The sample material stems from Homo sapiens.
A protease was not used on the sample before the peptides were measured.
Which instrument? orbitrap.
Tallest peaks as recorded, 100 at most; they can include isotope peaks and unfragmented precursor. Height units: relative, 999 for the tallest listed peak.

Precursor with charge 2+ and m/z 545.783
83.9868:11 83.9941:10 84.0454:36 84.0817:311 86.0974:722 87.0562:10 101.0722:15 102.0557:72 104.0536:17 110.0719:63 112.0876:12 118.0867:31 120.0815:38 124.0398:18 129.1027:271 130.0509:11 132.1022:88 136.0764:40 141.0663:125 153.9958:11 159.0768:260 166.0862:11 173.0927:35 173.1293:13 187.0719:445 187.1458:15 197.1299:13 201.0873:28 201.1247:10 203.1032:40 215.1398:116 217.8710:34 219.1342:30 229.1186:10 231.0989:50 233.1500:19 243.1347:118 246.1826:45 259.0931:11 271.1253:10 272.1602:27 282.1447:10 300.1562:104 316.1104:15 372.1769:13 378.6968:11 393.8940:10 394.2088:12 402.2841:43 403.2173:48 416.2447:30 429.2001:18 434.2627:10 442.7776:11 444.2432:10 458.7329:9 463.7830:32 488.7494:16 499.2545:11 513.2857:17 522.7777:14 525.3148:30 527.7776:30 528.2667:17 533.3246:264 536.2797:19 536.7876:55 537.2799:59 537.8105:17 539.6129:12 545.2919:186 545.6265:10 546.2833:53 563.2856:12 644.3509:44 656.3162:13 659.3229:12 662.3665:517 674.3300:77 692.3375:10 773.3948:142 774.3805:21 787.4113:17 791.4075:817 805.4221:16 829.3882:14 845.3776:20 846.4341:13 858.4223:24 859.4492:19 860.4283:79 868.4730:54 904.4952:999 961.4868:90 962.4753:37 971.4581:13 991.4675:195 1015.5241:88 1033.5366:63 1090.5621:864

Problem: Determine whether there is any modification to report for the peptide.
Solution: No, nothing to report.

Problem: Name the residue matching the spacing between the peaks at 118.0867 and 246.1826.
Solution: Measured gap 128.0959 versus residue mass 128.0950: a match to lysine (K).

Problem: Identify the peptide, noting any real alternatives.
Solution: GELEEMRKV 0.99

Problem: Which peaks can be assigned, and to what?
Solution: {"118.09": "y1", "246.18": "y2", "402.28": "y3", "533.32": "y4", "662.37": "y5", "791.41": "y6", "904.50": "y7", "1033.54": "y8", "187.07": "b2", "300.16": "b3", "429.20": "b4", "845.38": "b7", "644.35": "y5-H2O", "773.39": "y6-H2O", "774.38": "y6-NH3", "1015.52": "y8-H2O", "282.14": "b3-H2O", "159.08": "a2", "272.16": "a3", "1090.56": "precursor", "215.14": "int(EL-CO)", "231.10": "int(EE-CO)", "243.13": "int(EL)", "259.09": "int(EE)", "372.18": "int(ELE)", "416.24": "int(MRK)", "545.29": "int(EMRK)", "84.05": "imm. E-H2O", "84.08": "imm. K-NH3", "86.10": "imm. L/I", "102.06": "imm. E", "104.05": "imm. M", "112.09": "imm. R-NH3"}

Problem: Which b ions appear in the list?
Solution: b2, b3, b4 and b7.

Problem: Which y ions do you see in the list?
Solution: y1, y2, y3, y4, y5, y6, y7 and y8.